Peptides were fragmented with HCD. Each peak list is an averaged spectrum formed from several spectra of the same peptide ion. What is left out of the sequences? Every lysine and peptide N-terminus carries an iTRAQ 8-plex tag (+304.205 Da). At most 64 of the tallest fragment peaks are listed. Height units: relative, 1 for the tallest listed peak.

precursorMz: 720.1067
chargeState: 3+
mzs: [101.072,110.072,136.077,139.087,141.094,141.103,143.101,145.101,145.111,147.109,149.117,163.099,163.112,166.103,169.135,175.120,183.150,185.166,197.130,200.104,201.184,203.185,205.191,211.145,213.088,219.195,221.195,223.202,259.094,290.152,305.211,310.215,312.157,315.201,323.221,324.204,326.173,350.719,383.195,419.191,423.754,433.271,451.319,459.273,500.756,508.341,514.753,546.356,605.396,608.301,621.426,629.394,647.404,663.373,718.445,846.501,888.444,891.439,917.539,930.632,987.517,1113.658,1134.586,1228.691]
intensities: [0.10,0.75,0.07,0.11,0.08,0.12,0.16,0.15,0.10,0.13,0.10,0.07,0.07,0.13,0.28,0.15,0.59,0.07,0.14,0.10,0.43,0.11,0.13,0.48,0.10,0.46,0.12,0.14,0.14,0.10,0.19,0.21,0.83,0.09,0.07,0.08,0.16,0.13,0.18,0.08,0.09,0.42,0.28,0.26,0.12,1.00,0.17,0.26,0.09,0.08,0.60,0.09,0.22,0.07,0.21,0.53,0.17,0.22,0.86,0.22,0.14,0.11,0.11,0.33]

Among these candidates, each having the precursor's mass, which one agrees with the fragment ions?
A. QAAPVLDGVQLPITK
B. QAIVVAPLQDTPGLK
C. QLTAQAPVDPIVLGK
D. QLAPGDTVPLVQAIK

Option C, QLTAQAPVDPIVLGK.

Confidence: 0.99
Peak labels:
508.341 y2
917.539 b6
312.157 internal PVD
621.426 y3
846.501 b5
433.271 b1
1228.691 b9
451.319 y1
546.356 b2
930.632 y6
647.404 b3
718.445 b4
310.215 internal PIV
305.211 whole tag
383.195 internal APVD
326.173 internal DPI
1113.658 b8
101.072 immonium Q
629.394 b3-H2O